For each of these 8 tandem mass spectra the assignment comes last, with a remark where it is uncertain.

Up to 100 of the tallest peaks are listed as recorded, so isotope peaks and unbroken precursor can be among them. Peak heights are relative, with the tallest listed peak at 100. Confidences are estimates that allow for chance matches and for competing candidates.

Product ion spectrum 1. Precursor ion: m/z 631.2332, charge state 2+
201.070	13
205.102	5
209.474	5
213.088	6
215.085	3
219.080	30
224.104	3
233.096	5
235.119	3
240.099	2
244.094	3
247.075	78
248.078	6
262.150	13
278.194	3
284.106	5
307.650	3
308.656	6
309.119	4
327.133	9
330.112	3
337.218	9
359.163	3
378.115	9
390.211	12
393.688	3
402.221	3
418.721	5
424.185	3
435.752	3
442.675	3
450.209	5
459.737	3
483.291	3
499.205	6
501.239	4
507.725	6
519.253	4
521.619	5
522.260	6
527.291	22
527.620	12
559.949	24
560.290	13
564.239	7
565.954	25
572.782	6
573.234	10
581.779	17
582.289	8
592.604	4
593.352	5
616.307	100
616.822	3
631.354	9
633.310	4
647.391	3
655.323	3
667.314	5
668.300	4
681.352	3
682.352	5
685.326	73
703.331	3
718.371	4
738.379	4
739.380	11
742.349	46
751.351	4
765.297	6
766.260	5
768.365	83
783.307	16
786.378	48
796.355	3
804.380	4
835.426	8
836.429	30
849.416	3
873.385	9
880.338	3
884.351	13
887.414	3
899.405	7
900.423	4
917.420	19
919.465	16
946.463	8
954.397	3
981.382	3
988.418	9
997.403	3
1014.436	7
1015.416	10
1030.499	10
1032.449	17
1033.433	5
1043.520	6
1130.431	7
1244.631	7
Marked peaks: y2 (262.15), y3 (390.21), y4 (519.25), y5 (616.31), y5^2 (308.66), y6 (783.31), y7 (884.35), y7^2 (442.68), y9 (1130.43), b2 (247.08), b3 (378.12), y4-H2O (501.24), y6-H3PO4 (685.33), y6-H2O (765.30), y7-H3PO4 (786.38), y7-H3PO4^2 (393.69), y8-H3PO4 (917.42), y9-H3PO4 (1032.45), a2 (219.08), internal MT-CO (205.10), internal MT-H2O (215.09), internal MT (233.10), b2 13C (248.08)
Peptide candidates:
* MDMTS(+79.97)PEQSR (firm, 99%)

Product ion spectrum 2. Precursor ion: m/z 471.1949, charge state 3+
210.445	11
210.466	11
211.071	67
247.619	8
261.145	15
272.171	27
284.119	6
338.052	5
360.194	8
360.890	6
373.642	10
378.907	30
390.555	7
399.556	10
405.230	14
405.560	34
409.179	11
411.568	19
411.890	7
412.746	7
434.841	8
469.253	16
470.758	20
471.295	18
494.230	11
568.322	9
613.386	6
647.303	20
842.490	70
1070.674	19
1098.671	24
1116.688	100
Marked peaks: y2 (272.17), y5^2 (284.12), b6^2 (373.64), y5-H3PO4 (469.25), y6-H3PO4 (568.32), b4-H3PO4 (494.23), b4-H3PO4^2 (247.62)
Peptide candidates:
* HRMS(+79.97)PGVAGS(+79.97)PR (good, 90%)

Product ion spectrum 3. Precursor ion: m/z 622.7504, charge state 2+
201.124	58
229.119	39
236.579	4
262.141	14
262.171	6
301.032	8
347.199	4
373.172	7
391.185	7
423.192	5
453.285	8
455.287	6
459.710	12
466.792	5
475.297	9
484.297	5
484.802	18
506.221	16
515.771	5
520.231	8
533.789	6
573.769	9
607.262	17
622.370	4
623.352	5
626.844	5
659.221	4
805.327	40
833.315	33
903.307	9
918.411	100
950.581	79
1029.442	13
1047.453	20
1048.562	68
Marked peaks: y2 (262.14), y3 (391.19), y4 (520.23), y5 (607.26), y7 (903.31), b2 (229.12), y3-H2O (373.17), y7-H3PO4 (805.33), y8-H3PO4 (918.41), y8-H3PO4^2 (459.71), y9-H3PO4 (1047.45), a2 (201.12), prec-H3PO4^2 (573.77)
Peptide candidates:
* VELS(+79.97)ESEEDK (firm, 99%)

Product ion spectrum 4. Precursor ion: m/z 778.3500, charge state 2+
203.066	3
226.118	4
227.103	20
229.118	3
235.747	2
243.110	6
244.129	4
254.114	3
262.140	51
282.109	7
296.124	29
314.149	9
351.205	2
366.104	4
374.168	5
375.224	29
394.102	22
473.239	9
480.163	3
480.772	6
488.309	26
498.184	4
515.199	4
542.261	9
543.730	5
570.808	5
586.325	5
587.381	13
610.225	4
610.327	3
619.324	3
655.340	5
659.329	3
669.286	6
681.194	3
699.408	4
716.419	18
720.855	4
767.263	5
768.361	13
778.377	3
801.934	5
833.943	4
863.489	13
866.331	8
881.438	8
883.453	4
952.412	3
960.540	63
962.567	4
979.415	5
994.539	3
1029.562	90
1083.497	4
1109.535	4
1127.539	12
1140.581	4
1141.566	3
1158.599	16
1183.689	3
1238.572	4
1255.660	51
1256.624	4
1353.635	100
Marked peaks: y2 (262.14), y3 (375.22), y4 (488.31), y5 (587.38), y6 (716.42), y7 (863.49), y8 (960.54), y8^2 (480.77), y9 (1127.54), y11 (1353.64), b2 (203.07), y2-H2O (244.13), y9-H3PO4 (1029.56), y9-H2O (1109.54), y10-H3PO4 (1158.60), y10-H2O (1238.57), y11-H3PO4 (1255.66), b3-H2O (282.11), b5-H3PO4 (498.18), b10-H3PO4 (1083.50), internal PE (227.10), internal EV (229.12), internal PFE (374.17), internal PES(+79.97) (394.10), internal PFEV (473.24), internal PFEVI (586.33), internal PFEVII (699.41), internal PES(+79.97)PFE (767.26)
Peptide candidates:
* DSPES(+79.97)PFEVIIDK (firm, 99%)

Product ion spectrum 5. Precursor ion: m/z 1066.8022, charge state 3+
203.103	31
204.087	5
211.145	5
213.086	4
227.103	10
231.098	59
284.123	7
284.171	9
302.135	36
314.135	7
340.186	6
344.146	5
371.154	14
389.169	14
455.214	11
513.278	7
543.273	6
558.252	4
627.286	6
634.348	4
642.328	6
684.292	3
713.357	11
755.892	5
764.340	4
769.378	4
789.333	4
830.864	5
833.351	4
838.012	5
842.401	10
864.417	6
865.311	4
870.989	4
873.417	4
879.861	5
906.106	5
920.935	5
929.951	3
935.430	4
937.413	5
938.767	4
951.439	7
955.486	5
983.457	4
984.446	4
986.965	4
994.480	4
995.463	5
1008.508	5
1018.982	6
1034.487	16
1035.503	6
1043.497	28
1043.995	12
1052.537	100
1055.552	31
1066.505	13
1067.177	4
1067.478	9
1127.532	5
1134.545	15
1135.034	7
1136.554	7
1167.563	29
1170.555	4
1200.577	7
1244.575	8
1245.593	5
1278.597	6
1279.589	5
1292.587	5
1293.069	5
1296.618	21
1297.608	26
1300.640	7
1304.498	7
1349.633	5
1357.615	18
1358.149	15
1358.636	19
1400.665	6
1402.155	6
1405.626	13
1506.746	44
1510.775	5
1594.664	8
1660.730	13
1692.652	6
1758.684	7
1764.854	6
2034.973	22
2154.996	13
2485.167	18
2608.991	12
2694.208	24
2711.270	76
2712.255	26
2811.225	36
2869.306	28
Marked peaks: y2 (284.17), y4 (513.28), y5 (642.33), y6 (713.36), y7 (842.40), y8 (955.49), y9 (1052.54), y10 (1167.56), y11 (1296.62), y13 (1506.75), y16 (1764.85), y17^2 (951.44), y19^2 (1043.50), y23^2 (1292.59), y25^2 (1405.63), b2 (231.10), b3 (302.14), b4 (389.17), b16 (1692.65), y9-NH3 (1035.50), y11-H2O (1278.60), y19-H2O^2 (1034.49), y20-H3PO4 (2155.00), y21-H3PO4^2 (1134.55), b2-H2O (213.09), b3-H2O (284.12), b4-H2O (371.15), b7-H2O (684.29), b16-H3PO4 (1594.66), a2 (203.10), internal PI (211.15), internal PE (227.10), internal SPE (314.14), internal PIE (340.19), internal PIED (455.21), y19^2 13C (1044.00)
Peptide candidates:
* TEASPESMLS(+79.97)PSHGSNPIEDPLEAETQHK (good, 90%)
* TEASPESMLSPS(+79.97)HGSNPIEDPLEAETQHK (speculative, 5%)
Same sequence; the site is what is uncertain.

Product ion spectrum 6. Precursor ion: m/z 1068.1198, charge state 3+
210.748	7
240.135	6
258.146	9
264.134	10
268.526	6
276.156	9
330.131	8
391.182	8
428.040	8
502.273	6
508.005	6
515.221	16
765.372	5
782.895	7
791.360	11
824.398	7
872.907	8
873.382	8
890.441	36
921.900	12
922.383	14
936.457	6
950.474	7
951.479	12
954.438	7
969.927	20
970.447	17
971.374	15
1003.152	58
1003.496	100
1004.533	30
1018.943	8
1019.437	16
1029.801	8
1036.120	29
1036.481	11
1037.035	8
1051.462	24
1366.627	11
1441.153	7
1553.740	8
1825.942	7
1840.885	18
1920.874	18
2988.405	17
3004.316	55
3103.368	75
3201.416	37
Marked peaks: y2 (276.16), y3 (391.18), b4 (515.22), b6 (791.36), b7 (890.44), b8^2 (502.27), y2-H2O (258.15), b17-H2O^2 (1037.04)
Peptide candidates:
* RENDLYVLPPLQEEEKHS(+79.97)S(+79.97)EEEDEK (good, 90%)

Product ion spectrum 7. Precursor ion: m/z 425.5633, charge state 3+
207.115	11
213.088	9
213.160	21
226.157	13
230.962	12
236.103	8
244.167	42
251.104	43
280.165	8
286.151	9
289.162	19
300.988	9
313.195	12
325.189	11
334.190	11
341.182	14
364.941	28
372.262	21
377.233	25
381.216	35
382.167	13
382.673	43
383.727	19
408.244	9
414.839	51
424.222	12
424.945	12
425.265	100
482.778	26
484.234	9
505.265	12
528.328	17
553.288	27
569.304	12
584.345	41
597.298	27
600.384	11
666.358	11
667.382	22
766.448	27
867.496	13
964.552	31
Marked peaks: y2 (244.17), y3 (372.26), y5 (584.35), b2 (213.16), y2-H2O (226.16), y6-H3PO4 (667.38), y6-H3PO4^2 (334.19), y7-H3PO4 (766.45), y7-H3PO4^2 (383.73), y8-H3PO4 (867.50), y9-H3PO4 (964.55), y9-H3PO4^2 (482.78), internal PDK (341.18)
Peptide candidates:
* VIPTVT(+79.97)PDKPK (firm, 99%)

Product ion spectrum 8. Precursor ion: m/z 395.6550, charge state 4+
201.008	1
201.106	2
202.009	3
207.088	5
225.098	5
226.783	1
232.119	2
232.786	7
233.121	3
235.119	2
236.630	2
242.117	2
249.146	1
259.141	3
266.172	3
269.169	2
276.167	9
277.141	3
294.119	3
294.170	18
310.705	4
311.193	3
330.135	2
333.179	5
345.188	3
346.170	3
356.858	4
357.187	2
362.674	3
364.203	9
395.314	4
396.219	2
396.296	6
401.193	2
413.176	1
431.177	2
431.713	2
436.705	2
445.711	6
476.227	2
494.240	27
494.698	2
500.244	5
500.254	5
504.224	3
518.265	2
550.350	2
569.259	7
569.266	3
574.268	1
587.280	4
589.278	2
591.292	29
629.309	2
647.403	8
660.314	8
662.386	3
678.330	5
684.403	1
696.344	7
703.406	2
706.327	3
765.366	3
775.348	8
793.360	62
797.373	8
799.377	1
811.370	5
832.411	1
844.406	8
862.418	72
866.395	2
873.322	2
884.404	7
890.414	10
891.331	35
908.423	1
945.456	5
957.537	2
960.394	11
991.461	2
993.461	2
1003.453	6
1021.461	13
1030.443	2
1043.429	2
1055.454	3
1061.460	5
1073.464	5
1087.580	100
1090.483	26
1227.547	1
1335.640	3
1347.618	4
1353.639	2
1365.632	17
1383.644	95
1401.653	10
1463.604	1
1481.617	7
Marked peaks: y2 (276.17), y4 (494.24), y5 (591.29), b2 (294.17), y2-NH3 (259.14), y3-H2O (345.19), y3-NH3 (346.17), y4-H2O (476.23), y5-NH3 (574.27), y6-H3PO4 (660.31), y7-H3PO4 (797.37), y8-H3PO4 (884.40), y9-H3PO4 (1021.46), b2-NH3 (277.14), b4-H3PO4 (500.24), b5-H3PO4 (587.28), b6-H3PO4^2 (362.67), b7-H3PO4 (891.33), b8-H3PO4^2 (494.70), a2 (266.17)
Peptide candidates:
* RHS(+79.97)HSHS(+79.97)PMSTR (fair, 65%)
* RHSHS(+79.97)HS(+79.97)PMSTR (speculative, 35%)
Same sequence; the site is what is uncertain.

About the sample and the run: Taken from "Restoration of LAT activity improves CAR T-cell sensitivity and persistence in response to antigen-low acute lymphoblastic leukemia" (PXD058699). The sample was obtained from Homo sapiens. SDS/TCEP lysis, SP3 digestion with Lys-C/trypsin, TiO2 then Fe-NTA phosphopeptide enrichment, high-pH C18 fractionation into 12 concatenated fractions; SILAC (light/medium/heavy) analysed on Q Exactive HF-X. The digest was prepared with trypsin. The spectra were recorded on Q Exactive HF-X. Charge deconvolution was applied to those fragments whose charge was readable.